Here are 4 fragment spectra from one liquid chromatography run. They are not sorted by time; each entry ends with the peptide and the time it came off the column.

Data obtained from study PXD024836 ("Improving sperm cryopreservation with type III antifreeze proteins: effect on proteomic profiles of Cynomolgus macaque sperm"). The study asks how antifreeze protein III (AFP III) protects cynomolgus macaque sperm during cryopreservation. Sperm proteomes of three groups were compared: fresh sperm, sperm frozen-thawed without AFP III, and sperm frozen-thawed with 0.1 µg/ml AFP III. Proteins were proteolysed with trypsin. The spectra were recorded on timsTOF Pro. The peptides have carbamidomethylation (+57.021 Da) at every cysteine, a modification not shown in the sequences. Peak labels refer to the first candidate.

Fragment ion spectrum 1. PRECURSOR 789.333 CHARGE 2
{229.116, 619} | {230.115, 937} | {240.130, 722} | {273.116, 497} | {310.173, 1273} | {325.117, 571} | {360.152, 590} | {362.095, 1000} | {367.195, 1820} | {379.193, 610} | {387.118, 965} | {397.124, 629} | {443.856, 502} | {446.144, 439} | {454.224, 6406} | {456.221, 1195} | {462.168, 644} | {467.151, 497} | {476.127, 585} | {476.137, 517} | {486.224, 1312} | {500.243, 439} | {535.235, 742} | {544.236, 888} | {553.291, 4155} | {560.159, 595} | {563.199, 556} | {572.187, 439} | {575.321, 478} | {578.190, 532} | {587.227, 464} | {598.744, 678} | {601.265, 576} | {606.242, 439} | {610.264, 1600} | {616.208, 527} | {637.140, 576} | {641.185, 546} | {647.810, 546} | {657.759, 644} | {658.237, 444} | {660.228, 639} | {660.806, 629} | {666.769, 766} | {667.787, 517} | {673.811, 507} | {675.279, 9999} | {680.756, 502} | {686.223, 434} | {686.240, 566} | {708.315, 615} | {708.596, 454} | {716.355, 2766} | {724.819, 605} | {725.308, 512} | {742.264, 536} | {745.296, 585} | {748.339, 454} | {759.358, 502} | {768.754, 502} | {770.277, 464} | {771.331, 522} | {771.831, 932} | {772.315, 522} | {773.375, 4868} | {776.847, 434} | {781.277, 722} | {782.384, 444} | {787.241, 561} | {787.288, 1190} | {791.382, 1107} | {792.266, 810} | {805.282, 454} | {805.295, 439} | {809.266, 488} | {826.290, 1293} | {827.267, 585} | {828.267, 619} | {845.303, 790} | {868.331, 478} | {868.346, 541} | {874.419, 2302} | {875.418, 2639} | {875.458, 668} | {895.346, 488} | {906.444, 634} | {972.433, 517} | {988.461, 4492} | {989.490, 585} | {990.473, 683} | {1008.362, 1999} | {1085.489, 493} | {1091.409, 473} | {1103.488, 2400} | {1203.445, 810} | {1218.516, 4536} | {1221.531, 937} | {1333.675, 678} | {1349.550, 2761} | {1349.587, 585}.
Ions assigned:
ion	m/z
y_2+ +YK	310.173
y_3+ +G	367.195
y_4+ +S	454.224
y_5+ +V	553.291
y_6+ +Y	716.355
y_7+ +G	773.375
y_8+ +T	874.419
y_9+ +N	988.461
y_10+ +D	1103.488
y_11+ +N(deam)	1218.516
y_12+ +M	1349.550
y_12++	675.279
y_13++ +V	724.819
b_2+ +EV	229.116
b_3+ +M	360.152
b_7+	805.295
y_9-NH3++	486.224
y_10-H2O+	1085.489
y_12-NH3++	666.769
b_5-H2O+	572.187
b_6-H2O+	686.240
b_7-H2O+	787.288
b_9-NH3+	1008.362
internal NTG	273.116
internal MN(deam)D	362.095
internal N(deam)DNT	446.144
internal MN(deam)DN	476.137
Candidate: EVMN(deam)DNTGYVSGYK [99%]
Eluted at 22.6 min

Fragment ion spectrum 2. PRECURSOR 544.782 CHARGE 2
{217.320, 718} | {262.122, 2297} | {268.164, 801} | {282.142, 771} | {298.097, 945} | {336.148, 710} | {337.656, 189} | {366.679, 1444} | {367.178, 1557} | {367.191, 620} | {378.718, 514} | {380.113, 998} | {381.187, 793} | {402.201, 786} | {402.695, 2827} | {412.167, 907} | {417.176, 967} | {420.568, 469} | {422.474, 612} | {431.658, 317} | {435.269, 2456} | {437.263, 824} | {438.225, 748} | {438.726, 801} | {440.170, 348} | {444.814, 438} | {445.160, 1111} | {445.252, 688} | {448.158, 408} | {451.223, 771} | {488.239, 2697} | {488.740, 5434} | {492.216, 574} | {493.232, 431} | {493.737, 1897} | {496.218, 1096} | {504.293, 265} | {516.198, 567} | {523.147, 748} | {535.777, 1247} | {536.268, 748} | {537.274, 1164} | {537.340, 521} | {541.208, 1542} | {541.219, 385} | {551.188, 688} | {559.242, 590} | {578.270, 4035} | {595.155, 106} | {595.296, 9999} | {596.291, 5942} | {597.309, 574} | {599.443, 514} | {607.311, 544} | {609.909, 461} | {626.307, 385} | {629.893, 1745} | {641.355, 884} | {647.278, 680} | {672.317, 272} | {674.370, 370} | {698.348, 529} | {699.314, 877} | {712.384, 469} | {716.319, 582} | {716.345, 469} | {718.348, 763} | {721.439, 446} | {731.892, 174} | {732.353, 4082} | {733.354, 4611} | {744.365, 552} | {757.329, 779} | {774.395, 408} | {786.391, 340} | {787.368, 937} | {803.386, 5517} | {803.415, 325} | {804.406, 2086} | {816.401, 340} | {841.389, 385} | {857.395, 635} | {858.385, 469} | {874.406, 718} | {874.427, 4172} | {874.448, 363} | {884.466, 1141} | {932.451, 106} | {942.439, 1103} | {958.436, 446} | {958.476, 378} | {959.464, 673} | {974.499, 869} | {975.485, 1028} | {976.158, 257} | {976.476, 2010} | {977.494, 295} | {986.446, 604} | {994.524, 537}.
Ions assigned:
ion	m/z
y_3+ +FLR	435.269
y_4+ +C	595.296
y_5+ +H	732.353
y_5++	366.679
y_6+ +A	803.386
y_6++	402.201
y_7+ +A	874.427
y_8+ +T	975.485
y_8++	488.239
y_4-NH3+	578.270
y_7-NH3+	857.395
y_8-NH3+	958.436
b_3-H2O+	268.164
precursor-H2O++	535.777
precursor-NH3++	536.268
internal TAAH	381.187
internal AAHC	440.170
internal HCF	445.160
internal AHCF	516.198
Candidate: LTAAHCFLR [99%]
Eluted at 43.2 min

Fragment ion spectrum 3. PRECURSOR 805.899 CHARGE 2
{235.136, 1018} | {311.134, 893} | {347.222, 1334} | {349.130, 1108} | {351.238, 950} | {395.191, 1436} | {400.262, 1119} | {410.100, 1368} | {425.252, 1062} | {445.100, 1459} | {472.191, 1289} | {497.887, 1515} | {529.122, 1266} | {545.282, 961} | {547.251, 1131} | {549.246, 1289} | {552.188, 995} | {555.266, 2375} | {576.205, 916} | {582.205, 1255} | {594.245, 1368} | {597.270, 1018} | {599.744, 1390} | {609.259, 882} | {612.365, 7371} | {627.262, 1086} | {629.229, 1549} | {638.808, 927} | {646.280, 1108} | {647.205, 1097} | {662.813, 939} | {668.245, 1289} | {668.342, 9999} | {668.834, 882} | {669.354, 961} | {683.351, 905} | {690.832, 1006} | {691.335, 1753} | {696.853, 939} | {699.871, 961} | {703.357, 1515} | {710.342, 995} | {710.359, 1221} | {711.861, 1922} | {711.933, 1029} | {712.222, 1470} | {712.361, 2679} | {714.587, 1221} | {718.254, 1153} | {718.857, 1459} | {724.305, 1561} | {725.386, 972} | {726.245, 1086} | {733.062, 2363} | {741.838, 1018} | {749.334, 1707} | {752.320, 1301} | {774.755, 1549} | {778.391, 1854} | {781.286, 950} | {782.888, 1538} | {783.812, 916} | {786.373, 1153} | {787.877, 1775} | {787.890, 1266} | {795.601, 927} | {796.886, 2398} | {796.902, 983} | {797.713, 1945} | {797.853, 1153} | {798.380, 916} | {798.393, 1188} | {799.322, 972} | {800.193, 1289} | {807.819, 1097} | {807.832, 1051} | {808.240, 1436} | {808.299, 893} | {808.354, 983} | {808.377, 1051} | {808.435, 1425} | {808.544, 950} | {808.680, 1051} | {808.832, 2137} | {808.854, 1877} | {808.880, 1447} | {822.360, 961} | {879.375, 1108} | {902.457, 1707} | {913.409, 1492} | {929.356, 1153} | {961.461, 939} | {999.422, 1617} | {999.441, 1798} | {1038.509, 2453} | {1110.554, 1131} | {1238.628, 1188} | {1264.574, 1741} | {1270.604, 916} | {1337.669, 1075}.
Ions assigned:
ion	m/z
y_3+ +LSK	347.222
y_6+ +PPA	612.365
y_10+	1038.509
y_12+ +SL	1238.628
y_13++ +P	668.342
y_14++ +S	711.861
b_7+	710.342
b_10+ +DSS	999.441
b_12++ +PP	597.270
b_13+ +A	1264.574
y_14-NH3++	703.357
b_6-H2O+	555.266
precursor-H2O++	796.902
y_14++ isotope	712.361
Candidate: STSPSLHDSSPPALSK [99%]
Eluted at 15.5 min

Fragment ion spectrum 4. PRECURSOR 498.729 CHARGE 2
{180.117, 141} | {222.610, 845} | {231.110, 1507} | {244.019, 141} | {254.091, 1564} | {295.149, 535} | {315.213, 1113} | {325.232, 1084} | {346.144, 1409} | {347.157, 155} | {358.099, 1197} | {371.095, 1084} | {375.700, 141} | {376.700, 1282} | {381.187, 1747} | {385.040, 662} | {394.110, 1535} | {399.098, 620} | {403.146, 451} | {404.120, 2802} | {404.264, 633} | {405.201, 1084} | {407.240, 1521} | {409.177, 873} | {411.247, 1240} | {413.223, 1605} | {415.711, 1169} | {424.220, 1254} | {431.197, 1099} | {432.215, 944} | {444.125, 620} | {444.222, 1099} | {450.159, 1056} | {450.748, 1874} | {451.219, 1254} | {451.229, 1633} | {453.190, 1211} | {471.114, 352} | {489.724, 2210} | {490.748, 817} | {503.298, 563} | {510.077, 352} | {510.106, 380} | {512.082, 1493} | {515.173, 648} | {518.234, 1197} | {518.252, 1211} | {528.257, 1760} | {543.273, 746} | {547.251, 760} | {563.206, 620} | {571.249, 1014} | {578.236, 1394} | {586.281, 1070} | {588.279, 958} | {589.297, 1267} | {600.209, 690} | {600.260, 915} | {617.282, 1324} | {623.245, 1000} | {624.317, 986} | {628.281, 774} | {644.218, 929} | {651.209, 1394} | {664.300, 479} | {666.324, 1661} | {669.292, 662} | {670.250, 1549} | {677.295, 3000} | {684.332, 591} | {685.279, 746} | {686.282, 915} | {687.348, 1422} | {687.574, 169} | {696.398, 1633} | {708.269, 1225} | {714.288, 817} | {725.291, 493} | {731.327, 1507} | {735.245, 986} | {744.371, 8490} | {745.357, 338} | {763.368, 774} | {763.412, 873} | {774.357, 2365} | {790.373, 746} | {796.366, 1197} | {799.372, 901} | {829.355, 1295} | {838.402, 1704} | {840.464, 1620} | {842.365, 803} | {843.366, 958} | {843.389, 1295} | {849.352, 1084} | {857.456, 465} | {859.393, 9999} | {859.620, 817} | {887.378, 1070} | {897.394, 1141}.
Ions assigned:
ion	m/z
y_3+ +FER	451.229
y_4+ +H	588.279
y_5+ +V	687.348
y_6+ +G	744.371
y_7+ +D	859.393
b_4+	409.177
b_6++ +HF	347.157
y_4-NH3+	571.249
y_7-NH3+	842.365
precursor-H2O++	489.724
Candidate: HDGVHFER [99%]
Eluted at 4.3 min